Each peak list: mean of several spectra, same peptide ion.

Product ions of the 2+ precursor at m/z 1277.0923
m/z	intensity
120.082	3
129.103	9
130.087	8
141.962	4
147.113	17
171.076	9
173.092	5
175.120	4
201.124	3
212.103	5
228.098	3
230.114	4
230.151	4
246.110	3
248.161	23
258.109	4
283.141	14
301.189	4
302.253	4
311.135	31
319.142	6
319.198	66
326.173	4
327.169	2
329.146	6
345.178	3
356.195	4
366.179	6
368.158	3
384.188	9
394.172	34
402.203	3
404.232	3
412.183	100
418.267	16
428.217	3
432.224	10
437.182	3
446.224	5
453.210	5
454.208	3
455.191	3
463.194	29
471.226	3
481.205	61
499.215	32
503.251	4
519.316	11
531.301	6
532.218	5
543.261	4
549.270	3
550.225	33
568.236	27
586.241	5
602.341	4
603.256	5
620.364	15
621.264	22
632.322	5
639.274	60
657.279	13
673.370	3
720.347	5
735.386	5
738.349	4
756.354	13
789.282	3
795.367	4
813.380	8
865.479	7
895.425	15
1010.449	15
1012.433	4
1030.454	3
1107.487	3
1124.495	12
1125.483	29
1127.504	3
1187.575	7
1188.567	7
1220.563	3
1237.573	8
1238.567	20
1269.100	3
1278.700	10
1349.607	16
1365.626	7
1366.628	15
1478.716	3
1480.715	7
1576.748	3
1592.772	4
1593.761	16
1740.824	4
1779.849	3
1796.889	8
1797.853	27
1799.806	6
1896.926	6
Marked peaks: imm F at 120.082, y1-H2O at 129.103, y1-NH3 at 130.087, y1 at 147.113, int. AT at 173.092, int. TV at 201.124, a3 at 212.103, int. SSA-H2O at 228.098, int. GAT at 230.114, y2-H2O at 230.151, int. SSA at 246.110, y2 at 248.161, a4 at 283.141, y3-H2O at 301.189, b4 at 311.135, int. GFN at 319.142, y3 at 319.198, int. SSAV at 345.178, int. NIQ at 356.195, a5 at 384.188, b5-H2O at 394.172, b5 at 412.183, y4 at 418.267, int. GFNI at 432.224, a6 at 471.226, b6-H2O at 481.205, b6 at 499.215, y5 at 519.316, b7-H2O at 568.236, b7 at 586.241, y6-H2O at 602.341, y6 at 620.364, b8-H2O at 639.274, b8 at 657.279, y7 at 735.386, b9-H2O at 738.349, b9 at 756.354, b10-H2O at 795.367, b10 at 813.380, y8 at 895.425, y9 at 1010.449, y10-H2O at 1107.487, y10 at 1125.483, b13 at 1187.575, b13 isotope at 1188.567, y11-H2O at 1220.563, y11 at 1238.567, y12-NH3 at 1349.607, y12 at 1366.628, y14-NH3 at 1576.748, y14 at 1593.761, y15 at 1740.824, y16-H2O at 1779.849, y16 at 1797.853, y17 at 1896.926
Interpretation: Q[-17.0265]AGATSSAVGFNIQLN[+0.9840]DC[+57.0215]DTTVATK (prob. 0.55) or Q[-17.0265]AGATSSAVGFN[+0.9840]IQLNDC[+57.0215]DTTVATK (prob. 0.40)

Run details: Material from Escherichia coli was analysed. The data were collected using HCD fragmentation.